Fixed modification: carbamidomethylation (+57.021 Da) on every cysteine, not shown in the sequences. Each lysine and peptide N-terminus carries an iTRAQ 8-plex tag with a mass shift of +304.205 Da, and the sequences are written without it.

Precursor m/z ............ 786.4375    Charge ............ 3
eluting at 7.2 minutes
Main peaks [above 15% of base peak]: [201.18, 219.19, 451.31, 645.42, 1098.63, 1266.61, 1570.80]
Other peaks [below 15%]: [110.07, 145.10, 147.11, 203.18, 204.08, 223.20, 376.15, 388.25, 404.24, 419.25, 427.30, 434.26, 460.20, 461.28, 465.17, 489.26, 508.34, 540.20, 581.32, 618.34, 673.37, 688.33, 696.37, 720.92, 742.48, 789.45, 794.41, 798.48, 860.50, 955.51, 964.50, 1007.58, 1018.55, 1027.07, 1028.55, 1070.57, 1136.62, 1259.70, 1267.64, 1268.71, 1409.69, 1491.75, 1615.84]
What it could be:
#1 NNYMKPDGSPPPK [secure]
Modified residues: only the fixed ones
Elemental formula: C84[13C]21H169N26[15N]3O29S
Precursor mass error: -3.0 ppm
Bond coverage: 6 of 12
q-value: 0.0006
Protein match: HMG-Y-related protein A (Ahy_A07g032173, A0A445C661)
Order not fixed by the main ion series: N2-Y3, M4-K5, P6-S9
Fragment annotation: 419.25 (b1), 451.31 (y1), 645.42 (y3), 696.37 (b3), 742.48 (y4), 1098.63 (y8), 1259.70 (b5), 1615.84 (b9)

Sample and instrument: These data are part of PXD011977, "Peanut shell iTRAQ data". Derived from Arachis hypogaea. Experimental condition: run type: fraction series; material: shell; extract: high-pH reversed-phase peptide fraction; itraq channels: mixed treatment conditions. Proteolytic enzyme: trypsin. Measurements were performed with TripleTOF 5600 as the instrument.